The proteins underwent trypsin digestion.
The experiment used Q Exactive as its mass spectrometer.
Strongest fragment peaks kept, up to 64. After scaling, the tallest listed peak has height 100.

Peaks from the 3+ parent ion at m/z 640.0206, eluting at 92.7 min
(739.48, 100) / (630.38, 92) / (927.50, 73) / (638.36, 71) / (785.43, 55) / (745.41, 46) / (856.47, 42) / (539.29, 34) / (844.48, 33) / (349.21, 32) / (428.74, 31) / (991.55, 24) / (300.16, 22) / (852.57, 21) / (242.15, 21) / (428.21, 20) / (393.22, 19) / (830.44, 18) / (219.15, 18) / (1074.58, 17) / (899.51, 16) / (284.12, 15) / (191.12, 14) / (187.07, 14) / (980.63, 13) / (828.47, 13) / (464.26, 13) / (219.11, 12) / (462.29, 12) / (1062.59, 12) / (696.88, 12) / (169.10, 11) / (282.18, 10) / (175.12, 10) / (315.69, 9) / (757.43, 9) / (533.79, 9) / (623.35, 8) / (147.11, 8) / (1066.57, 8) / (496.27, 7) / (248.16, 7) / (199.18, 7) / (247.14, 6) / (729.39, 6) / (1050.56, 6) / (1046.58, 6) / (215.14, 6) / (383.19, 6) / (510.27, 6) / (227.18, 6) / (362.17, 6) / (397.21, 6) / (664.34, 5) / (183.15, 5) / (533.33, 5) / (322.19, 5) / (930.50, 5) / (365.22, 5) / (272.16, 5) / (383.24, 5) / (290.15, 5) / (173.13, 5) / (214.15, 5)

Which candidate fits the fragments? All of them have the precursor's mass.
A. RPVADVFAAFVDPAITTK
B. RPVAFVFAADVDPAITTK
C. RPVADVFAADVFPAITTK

Best fit: A
The b and y ion matches total 21 for A, 11 for B and 18 for C.

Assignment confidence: confident
Fragment assignments: 147.11: y1 | 169.10: PA internal | 191.12: FA-CO internal | 215.14: IT internal | 219.11: FA internal | 219.15: VF-CO internal | 247.14: VF internal | 248.16: y2 | 282.18: PAI internal | 284.12: DPA internal | 290.15: FAA internal | 315.69: y6^2+ | 349.21: y3 | 362.17: DVF internal | 393.22: b7^2+ | 397.21: DPAI internal | 428.74: b8^2+ | 462.29: y4 | 464.26: b9^2+ | 496.27: y9^2+ | 533.33: y5 | 539.29: b5 | 630.38: y6 | 638.36: b6 | 745.41: y7 | 757.43: a7 | 785.43: b7 | 828.47: a8 | 844.48: y8 | 856.47: b8 | 899.51: a9 | 927.50: b9 | 991.55: y9 | 1046.58: a10 | 1062.59: y10 | 1074.58: b10
Probable second peptide in the scan: DALQIPALAIVR (2+), giving 175.12: y1 | 187.07: b2 | 300.16: b3 | 428.21: b4 | 739.48: y7 | 852.57: y8 | 980.63: y9